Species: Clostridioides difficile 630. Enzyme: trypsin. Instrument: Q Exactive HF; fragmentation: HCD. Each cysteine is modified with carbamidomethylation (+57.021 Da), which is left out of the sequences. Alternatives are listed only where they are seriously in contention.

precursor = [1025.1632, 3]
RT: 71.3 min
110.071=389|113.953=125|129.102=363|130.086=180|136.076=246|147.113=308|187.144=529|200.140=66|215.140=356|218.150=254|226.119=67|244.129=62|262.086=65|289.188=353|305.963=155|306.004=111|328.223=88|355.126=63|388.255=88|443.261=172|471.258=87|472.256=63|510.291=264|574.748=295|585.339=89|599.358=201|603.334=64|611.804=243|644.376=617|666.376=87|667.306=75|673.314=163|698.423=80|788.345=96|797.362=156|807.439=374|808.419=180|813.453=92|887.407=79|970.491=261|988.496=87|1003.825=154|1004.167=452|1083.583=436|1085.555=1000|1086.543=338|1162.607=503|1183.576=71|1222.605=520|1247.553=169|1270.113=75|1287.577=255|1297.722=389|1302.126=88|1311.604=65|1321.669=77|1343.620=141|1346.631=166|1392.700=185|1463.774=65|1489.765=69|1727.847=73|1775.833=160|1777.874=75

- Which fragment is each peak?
  110.071 is imm. H; 129.102 is y1-H2O+; 130.086 is y1-NH3+; 136.076 is imm. Y; 147.113 is y1+; 200.140 is y2-H2O+; 218.150 is y2+; 226.119 is b2-H2O+; 244.129 is b2+; 262.086 is int. NM(ox); 289.188 is y3+; 388.255 is y4+; 443.261 is a4+; 471.258 is b4+; 574.748 is b10++; 611.804 is y11++; 673.314 is b6+; 788.345 is b7+; 797.362 is b14-NH3++; 887.407 is b8+; 970.491 is y9-H2O+; 988.496 is y9+; 1003.825 is prec-CH4SO+++; 1004.167 is prec-CH4SO+++ isotope; 1085.555 is y10+; 1222.605 is y11+; 1247.553 is b11+; 1270.113 is y24-CH4SO++; 1302.126 is y24++; 1321.669 is y12+; 1343.620 is b24++; 1346.631 is b12+; 1392.700 is y13+; 1463.774 is y14+; 1727.847 is y16+

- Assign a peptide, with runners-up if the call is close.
  KDNISDDVNM(ox)VVYTAAVHPDNEELVAAK (0.99)

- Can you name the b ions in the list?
  b2, b4, b6, b7, b8, b10, b11, b12 and b24.

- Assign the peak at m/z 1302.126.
  Ion y24++ is the peak at m/z 1302.126: the last 24 residues (SDDVNMVVYTAAVHPDNEELVAAK), charge 2+.

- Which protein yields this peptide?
  UDP-N-acetylmuramate--L-alanine ligase (murC, Q181B7), residues 54 to 81.